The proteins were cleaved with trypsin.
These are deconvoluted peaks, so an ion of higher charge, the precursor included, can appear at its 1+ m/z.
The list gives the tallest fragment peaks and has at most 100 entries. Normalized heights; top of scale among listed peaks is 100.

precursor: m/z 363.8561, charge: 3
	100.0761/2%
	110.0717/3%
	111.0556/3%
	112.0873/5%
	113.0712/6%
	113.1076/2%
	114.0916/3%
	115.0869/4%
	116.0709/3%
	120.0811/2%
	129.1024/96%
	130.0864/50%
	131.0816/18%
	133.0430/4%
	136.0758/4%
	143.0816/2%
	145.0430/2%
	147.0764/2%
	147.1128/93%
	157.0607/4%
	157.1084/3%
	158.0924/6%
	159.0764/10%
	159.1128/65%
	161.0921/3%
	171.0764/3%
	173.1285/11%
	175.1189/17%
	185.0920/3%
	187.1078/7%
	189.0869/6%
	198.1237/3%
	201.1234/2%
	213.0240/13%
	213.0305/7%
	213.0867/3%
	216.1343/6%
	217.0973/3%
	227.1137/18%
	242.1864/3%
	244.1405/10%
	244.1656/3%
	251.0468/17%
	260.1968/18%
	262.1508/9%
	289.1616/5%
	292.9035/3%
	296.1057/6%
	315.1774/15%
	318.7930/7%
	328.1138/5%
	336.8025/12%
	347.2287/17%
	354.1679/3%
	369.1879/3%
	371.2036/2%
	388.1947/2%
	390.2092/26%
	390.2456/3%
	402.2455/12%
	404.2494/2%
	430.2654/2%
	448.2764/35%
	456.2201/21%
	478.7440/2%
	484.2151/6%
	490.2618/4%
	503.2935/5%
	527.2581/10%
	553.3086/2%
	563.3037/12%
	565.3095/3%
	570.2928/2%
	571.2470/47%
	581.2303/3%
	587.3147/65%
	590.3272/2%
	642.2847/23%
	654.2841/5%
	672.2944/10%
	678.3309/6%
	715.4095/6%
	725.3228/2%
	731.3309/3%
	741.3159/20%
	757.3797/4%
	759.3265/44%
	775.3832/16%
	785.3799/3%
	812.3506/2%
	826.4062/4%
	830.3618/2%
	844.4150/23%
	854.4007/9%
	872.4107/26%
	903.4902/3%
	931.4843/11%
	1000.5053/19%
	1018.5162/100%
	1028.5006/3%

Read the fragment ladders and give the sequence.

Since the precursor at m/z 363.8561 has charge 3+, its neutral mass is 1088.546 Da.

y series from the C-terminal end, starting value H2O + H+ (19.018):
y1 147.1128: +128.0950 = K
y2 260.1968: +113.0840 = L/I
y3 347.2287: +87.0319 = S
y4 448.2764: +101.0477 = T
y5 563.3037: +115.0273 = D
y6 678.3309: +115.0272 = D
y7 775.3832: +97.0523 = P
y8 931.4843: +156.1011 = R
y9 1018.5162: +87.0319 = S
How far from the last y ion to MH+? 71.04 = A

We read the b series from the N-terminus, starting from a proton (1.007):
b2 159.0764: +158.0691 = a gap that may be A + S, or G + T (this step gives no order)
b3 315.1774: +156.1010 = R
b5 527.2581: +212.0807 = a gap that may be D + P (this step gives no order)
b6 642.2847: +115.0266 = D
b8 830.3618: +188.0771 = a gap that may be G + M, or S + T (this step gives no order)
Difference between MH+ less water and the last b ion: 241.18 = a gap that may be K + L/I (this step gives no order)

So the match is ASRPDDTSIK, and its mass works out to 1088.546 Da. The ladders do not distinguish L from I.

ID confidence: 99%
What each peak is:
immonium R-NH3 112.0873
y1-H2O 129.1024
y1-NH3 130.0864
a2 131.0816
y1 147.1128
b3++ 158.0924
b2 159.0764
y2-H2O 242.1864
y2 260.1968
b3 315.1774
PDD internal 328.1138
y3 347.2287
RPD internal 369.1879
y7++ 388.1947
y4-H2O 430.2654
y4 448.2764
SRPD internal 456.2201
RPDD internal 484.2151
b5 527.2581
y5 563.3037
b6 642.2847
y6 678.3309
b7-H2O 725.3228
y7-H2O 757.3797
y7 775.3832
b8-H2O 812.3506
b8 830.3618
y8 931.4843
y9-H2O 1000.5053
y9 1018.5162